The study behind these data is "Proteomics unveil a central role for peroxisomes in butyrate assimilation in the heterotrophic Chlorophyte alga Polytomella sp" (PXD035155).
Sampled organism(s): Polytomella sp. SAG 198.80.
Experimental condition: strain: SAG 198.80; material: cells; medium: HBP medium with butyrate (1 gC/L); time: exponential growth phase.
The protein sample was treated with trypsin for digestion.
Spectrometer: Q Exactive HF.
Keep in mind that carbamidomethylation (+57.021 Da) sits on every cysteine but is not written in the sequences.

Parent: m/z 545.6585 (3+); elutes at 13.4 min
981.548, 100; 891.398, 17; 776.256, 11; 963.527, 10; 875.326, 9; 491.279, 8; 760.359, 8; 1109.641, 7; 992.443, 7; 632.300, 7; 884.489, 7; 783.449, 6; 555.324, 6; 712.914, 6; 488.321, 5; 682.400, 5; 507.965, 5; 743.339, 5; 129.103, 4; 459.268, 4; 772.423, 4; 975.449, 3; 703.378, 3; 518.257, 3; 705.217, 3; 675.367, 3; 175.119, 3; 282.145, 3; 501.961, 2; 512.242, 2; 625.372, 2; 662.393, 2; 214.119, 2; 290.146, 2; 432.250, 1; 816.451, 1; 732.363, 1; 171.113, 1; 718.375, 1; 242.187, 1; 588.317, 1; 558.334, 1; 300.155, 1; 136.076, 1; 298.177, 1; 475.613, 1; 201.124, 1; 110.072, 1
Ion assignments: 175.119 -> y1 +R, 488.321 -> y4 +TVL, 625.372 -> y5 +H, 682.400 -> y6 +G, 783.449 -> y7 +T, 884.489 -> y8 +T, 981.548 -> y9 +P, 491.279 -> y9²⁺, 1109.641 -> y10 +K, 555.324 -> y10²⁺, 662.393 -> y12²⁺ +TL, 712.914 -> y13²⁺ +T, 475.613 -> y13³⁺, 507.965 -> y14³⁺ +P, 963.527 -> y9-H2O, 201.124 -> internal TV, 242.187 -> internal LK, 282.145 -> internal PTT-H2O, 300.155 -> internal PTT, 110.072 -> immonium H
Top candidate: IPTTLKPTTGHTVLR
Estimated probability: 0.99
Modified residues: none
Formula: C73H127N21O21
Theoretical neutral mass: 1633.9515 Da
Precursor mass error: +1.3 ppm
Bond coverage: 11 of 14
Protein: diaminopimelate epimerase (PPAR00522_LOCUS17895, A0A7S0VFM3)
Position in protein: 155-169
Neutral mass: 1633.954 Da